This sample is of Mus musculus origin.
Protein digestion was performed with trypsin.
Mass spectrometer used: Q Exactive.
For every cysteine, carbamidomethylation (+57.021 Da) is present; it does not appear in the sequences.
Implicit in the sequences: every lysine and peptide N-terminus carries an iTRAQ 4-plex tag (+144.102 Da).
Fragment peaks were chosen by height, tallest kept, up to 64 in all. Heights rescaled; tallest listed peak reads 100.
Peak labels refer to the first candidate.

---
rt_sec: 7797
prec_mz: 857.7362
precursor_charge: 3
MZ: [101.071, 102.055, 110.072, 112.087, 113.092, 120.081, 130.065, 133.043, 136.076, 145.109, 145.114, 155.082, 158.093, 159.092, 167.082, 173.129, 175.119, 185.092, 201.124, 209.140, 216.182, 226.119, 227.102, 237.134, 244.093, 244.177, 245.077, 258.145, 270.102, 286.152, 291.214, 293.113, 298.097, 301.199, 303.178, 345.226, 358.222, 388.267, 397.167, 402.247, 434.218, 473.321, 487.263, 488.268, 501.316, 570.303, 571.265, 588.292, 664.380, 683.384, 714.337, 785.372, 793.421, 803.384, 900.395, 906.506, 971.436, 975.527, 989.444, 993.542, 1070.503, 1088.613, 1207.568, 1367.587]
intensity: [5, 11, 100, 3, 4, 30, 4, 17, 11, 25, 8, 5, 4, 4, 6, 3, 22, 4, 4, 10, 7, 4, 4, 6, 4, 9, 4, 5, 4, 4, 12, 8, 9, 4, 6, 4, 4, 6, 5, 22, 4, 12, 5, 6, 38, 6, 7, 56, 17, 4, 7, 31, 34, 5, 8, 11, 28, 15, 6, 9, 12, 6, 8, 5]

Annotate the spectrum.
y(1) 175.119, y(2) 303.178, y(3) 434.218, y(5) 588.292, b(1) 244.177, b(2) 345.226, b(3) 402.247, b(4) 501.316, b(5) 664.380, b(6) 793.421, b(7) 906.506, b(8) 993.542, y(1)-17 158.093, y(2)-17 286.152, y(5)-17 571.265, y(7)-98 714.337, y(8)-98 785.372, y(9)-98 900.395, y(10)-98 971.436, y(11)-98 1070.503, y(12)-98 1207.568, y(13)-98 1367.587, b(8)-18 975.527, b(9)-18 1088.613, a(1) 216.182, a(4) 473.321, internal PG 155.082, internal LS-28 173.129, internal LS 201.124, internal HV-28 209.140, internal HV 237.134, internal DAG 244.093, internal TGV 258.145, internal CH-28 270.102, internal YE 293.113, internal CH 298.097, internal CHV 397.167, immonium Q 101.071, immonium E 102.055, immonium H 110.072, immonium R-17 112.087, immonium C(cam) 133.043, immonium Y 136.076, whole tag 145.109

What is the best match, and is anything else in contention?
VTGVYELSLCHVADAGS(ph)PGMQR
Match confidence: 99%

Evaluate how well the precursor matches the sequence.
Theoretical m/z 857.7333; mass error +3.4 ppm.